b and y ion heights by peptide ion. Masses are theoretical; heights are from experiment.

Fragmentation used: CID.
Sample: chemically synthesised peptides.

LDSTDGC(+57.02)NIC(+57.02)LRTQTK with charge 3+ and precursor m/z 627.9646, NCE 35
229.118 Th / 8 = b2+
316.150 Th / 1 = b3+
453.745 Th / 4 = y7++
510.287 Th / 2 = y8++
532.225 Th / 3 = b5+
567.308 Th / 4 = y9++
647.324 Th / 4 = y10++
675.834 Th / 30 = y11++
733.348 Th / 44 = y12++
783.872 Th / 17 = y13++
827.388 Th / 100 = y14++
868.391 Th / 1 = b15++
884.901 Th / 23 = y15++

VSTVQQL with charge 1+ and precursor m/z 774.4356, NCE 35
260.160 Th / 5 = y2+
288.155 Th / 2 = b3+
387.224 Th / 11 = b4+
388.219 Th / 45 = y3+
487.287 Th / 14 = y4+
515.282 Th / 57 = b5+
588.335 Th / 25 = y5+
643.341 Th / 100 = b6+
675.367 Th / 5 = y6+

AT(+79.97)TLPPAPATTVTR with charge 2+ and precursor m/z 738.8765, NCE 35
373.214 Th / 1 = y7++
457.259 Th / 1 = y9++
467.190 Th / 6 = b4+
505.785 Th / 100 = y10++
564.243 Th / 2 = b5+
577.330 Th / 1 = y5+
612.851 Th / 1 = y12++
703.358 Th / 2 = y13++
745.420 Th / 8 = y7+
816.457 Th / 1 = y8+
913.510 Th / 4 = y9+
1010.563 Th / 37 = y10+

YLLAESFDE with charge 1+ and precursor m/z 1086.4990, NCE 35
390.239 Th / 4 = b3+
410.156 Th / 1 = y3+
461.276 Th / 9 = b4+
497.188 Th / 7 = y4+
590.318 Th / 30 = b5+
626.230 Th / 21 = y5+
677.350 Th / 49 = b6+
697.268 Th / 25 = y6+
810.352 Th / 34 = y7+
824.419 Th / 41 = b7+
923.436 Th / 2 = y8+
939.446 Th / 100 = b8+

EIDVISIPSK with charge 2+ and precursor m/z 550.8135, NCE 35
234.145 Th / 1 = y2+
243.134 Th / 4 = b2+
331.198 Th / 64 = y3+
358.161 Th / 3 = b3+
429.750 Th / 2 = y8++
444.282 Th / 22 = y4+
457.229 Th / 13 = b4+
531.314 Th / 100 = y5+
570.313 Th / 9 = b5+
644.398 Th / 95 = y6+
657.345 Th / 6 = b6+
743.466 Th / 7 = y7+
770.429 Th / 6 = b7+
858.493 Th / 24 = y8+

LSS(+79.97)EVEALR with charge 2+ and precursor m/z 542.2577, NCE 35
175.119 Th / 24 = y1+
201.123 Th / 22 = b2+
244.645 Th / 1 = y4++
288.203 Th / 25 = y2+
294.179 Th / 4 = y5++
358.701 Th / 3 = y6++
359.240 Th / 45 = y3+
368.122 Th / 11 = b3+
442.200 Th / 5 = y7++
485.716 Th / 12 = y8++
488.283 Th / 100 = y4+
497.164 Th / 6 = b4+
587.351 Th / 43 = y5+
596.233 Th / 14 = b5+
716.394 Th / 21 = y6+
725.275 Th / 5 = b6+
796.312 Th / 4 = b7+
883.392 Th / 33 = y7+
909.396 Th / 9 = b8+
970.424 Th / 8 = y8+

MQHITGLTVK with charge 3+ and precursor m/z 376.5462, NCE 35
147.113 Th / 16 = y1+
199.086 Th / 3 = b3++
230.660 Th / 5 = y4++
246.181 Th / 5 = y2+
255.628 Th / 13 = b4++
259.171 Th / 5 = y5++
260.106 Th / 8 = b2+
306.152 Th / 47 = b5++
309.695 Th / 21 = y6++
334.663 Th / 5 = b6++
347.229 Th / 32 = y3+
366.237 Th / 24 = y7++
397.165 Th / 58 = b3+
434.766 Th / 37 = y8++
441.729 Th / 8 = b8++
460.313 Th / 11 = y4+
498.795 Th / 89 = y9++
510.249 Th / 8 = b4+
517.334 Th / 100 = y5+
618.382 Th / 50 = y6+
668.318 Th / 3 = b6+
731.466 Th / 8 = y7+